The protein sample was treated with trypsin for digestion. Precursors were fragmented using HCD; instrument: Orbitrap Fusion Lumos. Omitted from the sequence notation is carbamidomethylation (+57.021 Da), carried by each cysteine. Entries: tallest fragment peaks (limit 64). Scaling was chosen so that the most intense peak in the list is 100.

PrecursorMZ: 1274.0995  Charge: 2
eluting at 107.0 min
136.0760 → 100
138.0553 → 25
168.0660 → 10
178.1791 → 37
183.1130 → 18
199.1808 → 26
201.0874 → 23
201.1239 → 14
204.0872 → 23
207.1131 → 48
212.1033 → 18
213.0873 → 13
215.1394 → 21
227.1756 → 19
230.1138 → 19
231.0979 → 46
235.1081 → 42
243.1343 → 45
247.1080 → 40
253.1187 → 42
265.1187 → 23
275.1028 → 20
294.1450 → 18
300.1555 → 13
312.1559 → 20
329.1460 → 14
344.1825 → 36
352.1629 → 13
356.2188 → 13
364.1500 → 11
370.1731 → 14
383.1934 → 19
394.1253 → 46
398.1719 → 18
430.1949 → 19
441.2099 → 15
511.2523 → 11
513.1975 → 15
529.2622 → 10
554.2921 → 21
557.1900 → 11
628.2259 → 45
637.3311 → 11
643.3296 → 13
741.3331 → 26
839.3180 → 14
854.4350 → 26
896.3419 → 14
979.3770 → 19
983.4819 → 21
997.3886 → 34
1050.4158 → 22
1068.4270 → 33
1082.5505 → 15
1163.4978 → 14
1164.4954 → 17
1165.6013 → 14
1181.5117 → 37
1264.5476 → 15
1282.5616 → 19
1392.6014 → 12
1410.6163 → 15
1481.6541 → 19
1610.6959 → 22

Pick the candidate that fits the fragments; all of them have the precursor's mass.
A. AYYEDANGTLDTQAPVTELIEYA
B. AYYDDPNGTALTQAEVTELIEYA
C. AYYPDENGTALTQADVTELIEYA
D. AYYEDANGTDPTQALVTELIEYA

AYYDDPNGTALTQAEVTELIEYA (B). Matched fragment ions of the b and y series: 4 for A, 14 for B, 4 for C and 4 for D.

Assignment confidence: almost certain
Fragment annotation:
mz,ion
136.0760,imm(Y)
183.1130,internal-VT-H2O
199.1808,internal-LI-CO
201.0874,internal-AE
201.1239,internal-VT
207.1131,a2
212.1033,internal-PN
213.0873,internal-DP
215.1394,internal-LT
227.1756,internal-LI
230.1138,internal-TQ
231.0979,internal-TE
235.1081,b2
243.1343,internal-EL
253.1187,y2
300.1555,internal-AEV
329.1460,internal-QAE
344.1825,internal-TEL
356.2188,internal-ELI
364.1500,y3-H2O
370.1731,a3
394.1253,internal-YDD
398.1719,b3
430.1949,internal-TQAE
441.2099,internal-PNGTA
513.1975,b4
554.2921,internal-PNGTAL
557.1900,internal-YYDD
628.2259,b5
839.3180,b7
896.3419,b8
979.3770,b9-H2O
997.3886,b9
1050.4158,b10-H2O
1068.4270,b10
1163.4978,b11-H2O
1164.4954,b11-H2O 13C
1181.5117,b11
1264.5476,b12-H2O
1282.5616,b12
1392.6014,b13-H2O
1410.6163,b13
1481.6541,b14
1610.6959,b15